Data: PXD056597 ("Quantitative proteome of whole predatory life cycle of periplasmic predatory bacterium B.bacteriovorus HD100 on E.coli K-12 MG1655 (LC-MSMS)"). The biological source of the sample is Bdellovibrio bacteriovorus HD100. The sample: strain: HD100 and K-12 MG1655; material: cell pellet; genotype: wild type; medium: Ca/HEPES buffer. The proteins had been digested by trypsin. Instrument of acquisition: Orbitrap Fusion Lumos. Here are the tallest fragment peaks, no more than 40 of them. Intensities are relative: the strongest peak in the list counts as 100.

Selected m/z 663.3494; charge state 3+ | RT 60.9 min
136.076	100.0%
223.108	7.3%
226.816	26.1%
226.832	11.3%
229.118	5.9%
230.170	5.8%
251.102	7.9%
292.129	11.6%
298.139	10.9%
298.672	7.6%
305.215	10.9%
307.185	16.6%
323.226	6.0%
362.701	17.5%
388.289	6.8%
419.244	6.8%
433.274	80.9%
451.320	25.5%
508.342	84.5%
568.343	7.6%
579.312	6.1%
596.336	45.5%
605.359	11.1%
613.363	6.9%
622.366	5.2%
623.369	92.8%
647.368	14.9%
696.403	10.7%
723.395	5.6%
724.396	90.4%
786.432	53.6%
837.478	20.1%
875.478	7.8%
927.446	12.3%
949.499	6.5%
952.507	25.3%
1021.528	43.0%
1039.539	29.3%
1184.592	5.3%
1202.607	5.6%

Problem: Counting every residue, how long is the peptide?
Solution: Number of residues: 11.

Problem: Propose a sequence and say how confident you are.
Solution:
* [TMTpro]-QYQLDSYYDGK[TMTpro] (confidence 0.99)

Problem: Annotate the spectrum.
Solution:
| m/z | ion |
|---|---|
| 136.076 | immonium Y |
| 623.369 | y3 |
| 724.396 | b3 |
| 508.342 | y2 |
| 433.274 | b1 |
| 786.432 | y4 |
| 596.336 | b2 |
| 1021.528 | b6-H2O |
| 1039.539 | b6 |
| 451.320 | y1 |
| 952.507 | b5 |
| 837.478 | b4 |
| 292.129 | int YQ |
| 605.359 | y3-H2O |
| 305.215 | tag ion |
| 696.403 | a3 |
| 251.102 | int SY |
| 568.343 | a2 |
| 223.108 | int SY-CO |
| 949.499 | y5 |
| 579.312 | b2-NH3 |
| 229.118 | int LD |
| 1202.607 | b7 |
| 1184.592 | b7-H2O |

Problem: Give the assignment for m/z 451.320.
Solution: m/z 451.320, ion y1, the last residue (K), charge 1+.